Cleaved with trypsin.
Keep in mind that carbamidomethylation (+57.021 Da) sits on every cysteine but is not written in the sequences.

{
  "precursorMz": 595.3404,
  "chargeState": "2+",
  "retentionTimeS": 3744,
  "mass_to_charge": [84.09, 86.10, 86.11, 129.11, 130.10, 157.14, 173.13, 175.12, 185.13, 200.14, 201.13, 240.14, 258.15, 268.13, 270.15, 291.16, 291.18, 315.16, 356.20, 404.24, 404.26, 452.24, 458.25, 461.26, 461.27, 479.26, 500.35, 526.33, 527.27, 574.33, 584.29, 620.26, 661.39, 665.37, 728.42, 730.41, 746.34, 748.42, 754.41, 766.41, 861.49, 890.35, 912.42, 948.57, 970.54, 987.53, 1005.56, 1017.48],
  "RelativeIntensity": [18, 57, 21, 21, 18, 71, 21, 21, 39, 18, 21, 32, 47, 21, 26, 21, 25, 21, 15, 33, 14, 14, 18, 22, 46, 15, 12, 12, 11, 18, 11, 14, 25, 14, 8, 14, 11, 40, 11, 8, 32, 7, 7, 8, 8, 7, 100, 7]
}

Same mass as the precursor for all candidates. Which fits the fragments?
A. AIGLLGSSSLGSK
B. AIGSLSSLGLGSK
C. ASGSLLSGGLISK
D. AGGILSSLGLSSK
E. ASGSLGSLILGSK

B = AIGSLSSLGLGSK. A count of matched b and y ions gives 5 for A, 9 for B, 1 for C, 0 for D and 2 for E.

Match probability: 99%
Peak identities:
  1005.56 y11+
  157.14 a2+
  258.15 int. IGS
  461.27 y5+
  748.42 y8+
  185.13 b2+
  404.24 y4+
  240.14 int. IGS-H2O
  861.49 y9+
  661.39 y7+
  291.16 y3+
  173.13 int. SL-CO
  201.13 int. SL
  730.41 y8-H2O+
  948.57 y10+
  987.53 y11-H2O+